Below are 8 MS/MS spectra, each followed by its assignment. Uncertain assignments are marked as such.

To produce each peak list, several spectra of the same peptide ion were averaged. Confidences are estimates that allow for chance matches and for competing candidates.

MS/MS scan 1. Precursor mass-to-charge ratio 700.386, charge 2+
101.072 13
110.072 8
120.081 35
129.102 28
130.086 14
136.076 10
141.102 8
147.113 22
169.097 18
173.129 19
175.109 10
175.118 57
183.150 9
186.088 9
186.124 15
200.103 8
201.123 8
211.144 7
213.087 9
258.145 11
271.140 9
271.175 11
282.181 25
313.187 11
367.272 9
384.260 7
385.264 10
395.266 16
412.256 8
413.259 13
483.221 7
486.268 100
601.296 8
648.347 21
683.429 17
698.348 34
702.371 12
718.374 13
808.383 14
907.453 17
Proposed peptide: TAQQNGVAVVGISR, 60%
Fragment assignments: 175.118: y1 | 486.268: y10^2 | 683.429: y7-H2O | 258.145: int(GIS) | 271.140: int(NGV) | 101.072: imm(Q)

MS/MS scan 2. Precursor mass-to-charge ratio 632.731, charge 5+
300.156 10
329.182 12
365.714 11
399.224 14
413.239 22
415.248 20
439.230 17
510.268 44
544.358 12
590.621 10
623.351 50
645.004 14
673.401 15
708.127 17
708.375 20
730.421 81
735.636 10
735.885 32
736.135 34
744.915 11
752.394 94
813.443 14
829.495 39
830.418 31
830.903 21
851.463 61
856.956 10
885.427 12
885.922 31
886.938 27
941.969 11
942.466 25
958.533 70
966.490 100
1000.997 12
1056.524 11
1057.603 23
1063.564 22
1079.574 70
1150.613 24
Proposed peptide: SVQPLM[+15.9949]KDGAALGYSHGFNIVEVGEQIRK, 90%
PTMs: oxidation on M6 | Intensity explained: 33% | Backbone bonds with an ion: 10 of 28 | Residues whose order the peaks leave open: S1-L12, G13-Y14, G17-I20, Q26-K29
Fragment assignments: 544.358: y4 | 673.401: y5 | 730.421: y6 | 365.714: y6^2 | 829.495: y7 | 415.248: y7^2 | 958.533: y8 | 1057.603: y9 | 744.915: y13^2 | 813.443: y14^2 | 856.956: y15^2 | 645.004: y17^3 | 851.463: b8-CH4SO

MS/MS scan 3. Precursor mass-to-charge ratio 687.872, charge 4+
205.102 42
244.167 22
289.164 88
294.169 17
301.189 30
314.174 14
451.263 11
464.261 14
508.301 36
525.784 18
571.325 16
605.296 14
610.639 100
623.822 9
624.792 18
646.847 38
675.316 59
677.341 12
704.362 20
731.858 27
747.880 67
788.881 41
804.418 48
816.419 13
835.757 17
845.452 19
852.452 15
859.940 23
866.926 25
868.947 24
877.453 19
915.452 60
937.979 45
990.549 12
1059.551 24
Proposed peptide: TLHRPPPTLQLSDLETGQHPAQRR, 90%
PTMs: none | Intensity explained: 27% | Backbone bonds with an ion: 7 of 23 | Residues whose order the peaks leave open: T1-L2, H3-R4, P5-Q10, L14-E15, T16-R24
Fragment assignments: 525.784: y9^2 | 646.847: y11^2 | 704.362: y12^2 | 747.880: y13^2 | 804.418: y14^2 | 845.452: y22^3 | 508.301: b4 | 571.325: b10^2 | 859.940: y15-NH3^2

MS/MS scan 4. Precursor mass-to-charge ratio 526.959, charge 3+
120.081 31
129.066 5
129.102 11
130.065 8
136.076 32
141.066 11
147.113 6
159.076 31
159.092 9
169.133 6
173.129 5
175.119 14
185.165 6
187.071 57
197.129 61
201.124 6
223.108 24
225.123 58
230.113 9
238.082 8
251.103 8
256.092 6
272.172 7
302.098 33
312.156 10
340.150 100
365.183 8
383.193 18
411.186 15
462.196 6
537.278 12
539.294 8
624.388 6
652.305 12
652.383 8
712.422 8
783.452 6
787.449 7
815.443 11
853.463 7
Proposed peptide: SYVIFNDQVIKPR, 90%
PTMs: none | Intensity explained: 17% | Backbone bonds with an ion: 3 of 12 | Residues whose order the peaks leave open: S1-Y2, V3-K11
Fragment assignments: 175.119: y1 | 272.172: y2 | 251.103: b2 | 223.108: a2 | 120.081: imm(F) | 136.076: imm(Y)

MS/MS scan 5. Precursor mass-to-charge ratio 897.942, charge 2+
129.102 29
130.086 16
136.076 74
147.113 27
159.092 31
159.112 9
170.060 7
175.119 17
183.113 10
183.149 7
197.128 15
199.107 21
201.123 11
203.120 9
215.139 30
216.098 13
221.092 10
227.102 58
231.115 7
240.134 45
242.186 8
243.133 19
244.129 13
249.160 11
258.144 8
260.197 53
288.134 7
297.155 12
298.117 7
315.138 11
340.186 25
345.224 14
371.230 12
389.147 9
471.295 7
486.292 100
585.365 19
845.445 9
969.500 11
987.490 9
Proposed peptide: SVGAVVMGPYADLAEGMK, 60%
Fragment assignments: 147.113: y1 | 244.129: b3 | 129.102: y1-H2O | 130.086: y1-NH3 | 845.445: y17-H2O^2 | 297.155: b4-H2O | 159.112: a2 | 136.076: imm(Y)

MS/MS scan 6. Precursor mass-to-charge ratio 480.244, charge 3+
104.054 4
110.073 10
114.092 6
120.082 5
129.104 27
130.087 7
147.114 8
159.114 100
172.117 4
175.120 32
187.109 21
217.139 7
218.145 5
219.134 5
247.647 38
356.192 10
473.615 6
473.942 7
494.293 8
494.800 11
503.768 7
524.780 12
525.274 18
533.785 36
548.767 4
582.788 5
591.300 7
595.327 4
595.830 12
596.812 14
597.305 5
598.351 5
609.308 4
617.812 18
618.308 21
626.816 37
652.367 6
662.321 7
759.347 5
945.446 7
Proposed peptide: SVADGPFRDYRR, 99%
PTMs: none | Intensity explained: 66% | Backbone bonds with an ion: 5 of 11 | Residues whose order the peaks leave open: S1-V2, G5-D9, Y10-R11
Fragment assignments: 175.120: y1 | 494.293: y3 | 247.647: y3^2 | 533.785: y8^2 | 591.300: y9^2 | 626.816: y10^2 | 187.109: b2 | 945.446: b9 | 524.780: y8-H2O^2 | 525.274: y8-NH3^2 | 582.788: y9-NH3^2 | 617.812: y10-H2O^2 | 618.308: y10-NH3^2 | 159.114: a2 | 120.082: imm(F)

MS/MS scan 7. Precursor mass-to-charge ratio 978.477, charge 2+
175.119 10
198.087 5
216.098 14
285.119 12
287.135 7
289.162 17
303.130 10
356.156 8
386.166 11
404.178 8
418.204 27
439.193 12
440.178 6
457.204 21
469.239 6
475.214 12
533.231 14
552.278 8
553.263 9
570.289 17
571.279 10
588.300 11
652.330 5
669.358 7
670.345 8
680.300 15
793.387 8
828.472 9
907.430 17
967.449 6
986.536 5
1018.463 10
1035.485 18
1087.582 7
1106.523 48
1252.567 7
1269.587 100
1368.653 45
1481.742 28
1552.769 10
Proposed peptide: TSNTALVYAQNLFDENR, 98%
PTMs: none | Intensity explained: 85% | Backbone bonds with an ion: 14 of 16 | Residues whose order the peaks leave open: T1-N3
Fragment assignments: 175.119: y1 | 289.162: y2 | 418.204: y3 | 533.231: y4 | 680.300: y5 | 793.387: y6 | 907.430: y7 | 1035.485: y8 | 1106.523: y9 | 1269.587: y10 | 1368.653: y11 | 1481.742: y12 | 1552.769: y13 | 303.130: b3 | 404.178: b4 | 475.214: b5 | 588.300: b6 | 1018.463: y8-NH3 | 1252.567: y10-NH3 | 285.119: b3-H2O | 386.166: b4-H2O | 457.204: b5-H2O | 570.289: b6-H2O | 669.358: b7-H2O | 670.345: b7-NH3 | 198.087: int(NT-H2O) | 216.098: int(NT) | 287.135: int(NTA)

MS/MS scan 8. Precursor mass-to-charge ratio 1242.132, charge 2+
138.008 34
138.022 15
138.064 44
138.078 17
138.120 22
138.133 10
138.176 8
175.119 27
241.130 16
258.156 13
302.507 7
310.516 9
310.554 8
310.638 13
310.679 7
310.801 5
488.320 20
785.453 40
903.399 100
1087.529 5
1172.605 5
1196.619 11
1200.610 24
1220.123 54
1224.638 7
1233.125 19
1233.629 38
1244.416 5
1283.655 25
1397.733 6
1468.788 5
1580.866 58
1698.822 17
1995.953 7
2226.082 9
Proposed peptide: TRPC[+57.0215]TTADLALPGSQEPAEVTLR, 90%
PTMs: carbamidomethylation on C4 | Intensity explained: 59% | Backbone bonds with an ion: 7 of 22 | Residues whose order the peaks leave open: T1-R2, P3-D8, L9-A10, P12-E16, P17-E19, V20-L22
Fragment assignments: 175.119: y1 | 488.320: y4 | 785.453: y7 | 1283.655: y12 | 1580.866: y15 | 2226.082: y21 | 258.156: b2 | 903.399: b8 | 1087.529: b10 | 1200.610: b11 | 1698.822: b16 | 1995.953: b19 | 241.130: b2-NH3 | 1172.605: a11 | 1233.125: parent-H2O^2 | 1233.629: parent-NH3^2

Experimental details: Species sampled: Escherichia coli. Fragmentation: HCD.